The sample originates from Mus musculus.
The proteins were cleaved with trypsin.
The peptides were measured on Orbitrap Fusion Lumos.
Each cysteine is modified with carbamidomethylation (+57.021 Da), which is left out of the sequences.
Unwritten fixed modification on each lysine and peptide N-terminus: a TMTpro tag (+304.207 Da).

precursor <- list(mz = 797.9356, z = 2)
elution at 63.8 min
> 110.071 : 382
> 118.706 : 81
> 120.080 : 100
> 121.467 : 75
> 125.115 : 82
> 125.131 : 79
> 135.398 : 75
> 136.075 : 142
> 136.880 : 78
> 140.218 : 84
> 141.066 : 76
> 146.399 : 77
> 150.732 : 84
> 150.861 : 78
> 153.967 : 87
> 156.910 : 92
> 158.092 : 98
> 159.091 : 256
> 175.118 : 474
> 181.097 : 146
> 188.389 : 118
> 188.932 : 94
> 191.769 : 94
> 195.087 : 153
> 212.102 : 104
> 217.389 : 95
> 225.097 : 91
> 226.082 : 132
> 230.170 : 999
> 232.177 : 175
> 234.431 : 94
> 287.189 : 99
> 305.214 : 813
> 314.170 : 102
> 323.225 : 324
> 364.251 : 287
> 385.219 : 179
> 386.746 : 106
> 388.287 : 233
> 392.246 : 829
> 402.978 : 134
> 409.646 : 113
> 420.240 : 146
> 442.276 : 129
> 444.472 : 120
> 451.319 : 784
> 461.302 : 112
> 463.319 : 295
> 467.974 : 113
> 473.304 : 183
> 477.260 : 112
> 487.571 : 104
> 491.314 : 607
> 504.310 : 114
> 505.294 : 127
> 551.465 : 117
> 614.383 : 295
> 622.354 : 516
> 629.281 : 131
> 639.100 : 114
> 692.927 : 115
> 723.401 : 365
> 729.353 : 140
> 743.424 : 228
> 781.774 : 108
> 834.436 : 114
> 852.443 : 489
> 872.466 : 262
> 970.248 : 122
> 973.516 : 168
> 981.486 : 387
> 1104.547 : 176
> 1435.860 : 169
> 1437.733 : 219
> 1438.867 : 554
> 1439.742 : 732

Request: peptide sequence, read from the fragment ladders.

With m/z 797.9356 and charge 2+, the precursor has a neutral mass of 1593.857 Da.

From the C-terminus, the y series, with water plus one proton (19.018) as its origin:
y1 451.319: +432.301 = K(+304.21)
y2 614.383: +163.064 = Y
y3 743.424: +129.041 = E
y4 872.466: +129.042 = E
y5 973.516: +101.050 = T
y6 1104.547: +131.031 = M
From the last y ion to the intact peptide (MH+): 490.32 = a gap that could be S + V, after taking off the terminal +304.21

b ions in order from the N-terminus, measured from a proton (1.007):
b1 392.246: +391.239 = S with the terminal +304.21
b2 491.314: +99.068 = V
b3 622.354: +131.040 = M
b4 723.401: +101.047 = T
b5 852.443: +129.042 = E
b6 981.486: +129.043 = E
Delta mass, final b ion to full peptide (MH+ minus water): 595.37 = a gap that could be K(+304.21) + Y

Peptide: SVMTEEYK | calculated mass: 1593.857 Da.

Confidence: 99%
Annotation: 392.246 b1+ | 305.214 intact tag | 451.319 y1+ | 491.314 b2+ | 622.354 b3+ | 852.443 b5+ | 981.486 b6+ | 723.401 b4+ | 463.319 a2+ | 614.383 y2+ | 364.251 a1+ | 872.466 y4+ | 743.424 y3+ | 473.304 b2-H2O+ | 1104.547 y6+ | 973.516 y5+ | 136.075 imm Y | 834.436 b5-H2O+